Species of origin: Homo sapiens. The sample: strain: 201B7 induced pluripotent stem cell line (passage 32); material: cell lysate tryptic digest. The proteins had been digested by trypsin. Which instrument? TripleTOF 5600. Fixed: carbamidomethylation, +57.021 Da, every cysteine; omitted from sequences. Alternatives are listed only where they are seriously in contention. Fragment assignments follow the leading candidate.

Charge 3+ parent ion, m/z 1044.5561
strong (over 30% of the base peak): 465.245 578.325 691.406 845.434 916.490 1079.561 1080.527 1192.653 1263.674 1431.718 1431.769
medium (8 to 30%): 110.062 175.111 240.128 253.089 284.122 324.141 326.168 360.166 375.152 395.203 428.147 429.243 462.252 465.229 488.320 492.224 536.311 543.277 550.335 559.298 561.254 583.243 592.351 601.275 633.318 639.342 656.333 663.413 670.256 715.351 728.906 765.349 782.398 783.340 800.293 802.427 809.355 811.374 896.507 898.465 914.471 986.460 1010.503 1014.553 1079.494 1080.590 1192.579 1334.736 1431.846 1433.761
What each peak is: y4 (488.32); y7 (845.43); y8 (916.49); y9 (1079.56); y10 (1192.65); y11 (1263.67); y13 (1431.77); b4 (465.25); b5 (578.33); b6 (691.41); b9 (1014.55); y8-H2O (898.47); a5 (550.34)
Rank 1: LVHDLLPPEVCSLLNPAAIYANNEISLR (confidence 90%)
Formula: C140H227N37O42S
Calculated mass: 3130.6485 Da
Precursor error: -0.6 ppm
Bonds covered: 11 of 27
Stretches of unproven order: L1-D4, P7-E9, V10-N15, P16-A17, N22-E24, I25-R28